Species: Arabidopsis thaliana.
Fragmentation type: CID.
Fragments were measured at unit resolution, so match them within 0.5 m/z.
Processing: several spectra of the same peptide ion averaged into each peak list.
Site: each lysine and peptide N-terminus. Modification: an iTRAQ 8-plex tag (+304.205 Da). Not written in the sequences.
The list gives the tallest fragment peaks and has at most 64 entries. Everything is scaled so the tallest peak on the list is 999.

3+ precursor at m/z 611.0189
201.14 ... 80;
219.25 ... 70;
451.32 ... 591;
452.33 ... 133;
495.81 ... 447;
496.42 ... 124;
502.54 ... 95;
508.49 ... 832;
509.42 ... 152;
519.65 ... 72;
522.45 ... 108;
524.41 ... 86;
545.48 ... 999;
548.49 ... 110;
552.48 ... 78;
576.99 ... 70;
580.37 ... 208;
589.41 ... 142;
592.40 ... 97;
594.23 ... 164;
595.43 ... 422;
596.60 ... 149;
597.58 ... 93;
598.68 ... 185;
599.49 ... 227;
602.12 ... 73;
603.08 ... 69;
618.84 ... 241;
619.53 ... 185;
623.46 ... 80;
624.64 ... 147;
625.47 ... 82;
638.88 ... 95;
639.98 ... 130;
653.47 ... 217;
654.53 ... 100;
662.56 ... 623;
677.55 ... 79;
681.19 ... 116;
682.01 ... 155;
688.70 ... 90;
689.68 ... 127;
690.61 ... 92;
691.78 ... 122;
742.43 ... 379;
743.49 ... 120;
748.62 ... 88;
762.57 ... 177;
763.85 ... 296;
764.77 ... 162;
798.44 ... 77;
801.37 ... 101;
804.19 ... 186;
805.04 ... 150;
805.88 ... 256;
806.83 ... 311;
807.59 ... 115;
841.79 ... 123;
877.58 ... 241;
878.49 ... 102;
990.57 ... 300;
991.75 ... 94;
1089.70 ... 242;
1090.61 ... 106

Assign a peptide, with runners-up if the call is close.
TEAAAEIVFSGK (99%)

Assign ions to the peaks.
y1 (451.32) | y1+i (452.33) | b7²⁺ (495.81) | y2 (508.49) | y2+i (509.42) | b8²⁺ (545.48) | y3 (595.43) | y3+i (596.60) | b9²⁺ (618.84) | b10-H2O²⁺ (653.47) | b10²⁺ (662.56) | b4 (677.55) | b11-H2O²⁺ (682.01) | y4 (742.43) | y4+i (743.49) | b5 (748.62) | b6 (877.58) | b6+i (878.49) | b7 (990.57) | b7+i (991.75) | b8 (1089.70) | b8+i (1090.61)

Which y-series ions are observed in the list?
y1, y2, y3 and y4.

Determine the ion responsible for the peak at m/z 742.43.
That peak, m/z 742.43, is y4: the last 4 residues (FSGK), charge 1+.

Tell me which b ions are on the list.
b4, b5, b6, b7, b8, b9 and b10.